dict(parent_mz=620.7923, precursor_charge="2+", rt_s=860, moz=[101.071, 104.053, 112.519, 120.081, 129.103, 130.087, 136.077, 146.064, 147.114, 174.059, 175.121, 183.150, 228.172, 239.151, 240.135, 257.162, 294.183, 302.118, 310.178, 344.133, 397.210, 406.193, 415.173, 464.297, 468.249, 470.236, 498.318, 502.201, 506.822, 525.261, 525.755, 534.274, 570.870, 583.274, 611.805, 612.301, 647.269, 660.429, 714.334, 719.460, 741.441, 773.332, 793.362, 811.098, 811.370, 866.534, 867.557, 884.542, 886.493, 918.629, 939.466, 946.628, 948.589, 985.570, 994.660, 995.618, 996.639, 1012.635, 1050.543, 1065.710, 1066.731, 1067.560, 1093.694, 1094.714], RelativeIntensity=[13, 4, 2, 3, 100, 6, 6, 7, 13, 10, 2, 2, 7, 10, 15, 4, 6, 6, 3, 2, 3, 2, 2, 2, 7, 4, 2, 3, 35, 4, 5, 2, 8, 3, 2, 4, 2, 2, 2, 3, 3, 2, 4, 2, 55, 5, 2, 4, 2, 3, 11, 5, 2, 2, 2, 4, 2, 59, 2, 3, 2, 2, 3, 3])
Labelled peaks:
101.071 immonium Q
104.053 immonium M
129.103 y1-18
130.087 y1-17
136.077 immonium Y
146.064 a1
147.114 y1
174.059 b1
302.118 b2
310.178 y2
397.210 y3
406.193 y7^2
468.249 y4
470.236 y8^2
502.201 internal-PMDAS
525.261 y9-18^2
525.755 y9-17^2
583.274 y5
773.332 b6
793.362 y7-18
811.370 y7
939.466 y8
Interpretation: [+42.0106]-MQKPMDASYK
Reliability: very strong, 99%
Runners-up: none in contention
Modifications: acetylation on the N-terminus | Elemental formula: C53H85N13O17S2 | Calculated monoisotopic mass: 1239.5628 Da | Error: +5.9 ppm | Intensity explained: 54% | Protein match: Aldehyde dehydrogenase B (DEACI_0771, A0A8S0WW96)

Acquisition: The sample was sourced from Acididesulfobacillus acetoxydans. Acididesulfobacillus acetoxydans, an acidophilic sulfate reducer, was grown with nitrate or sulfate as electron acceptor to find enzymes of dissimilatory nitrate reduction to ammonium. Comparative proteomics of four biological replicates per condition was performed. Sample conditions: strain: DSM 29876; material: cells; medium: anoxic basal medium with glycerol and yeast extract; time: mid-exponential phase; treatment: nitrate as electron acceptor (20 mM nitrate). Enzymatic digestion was performed using trypsin. Instrument: Orbitrap Exploris 480; fragmentation: HCD.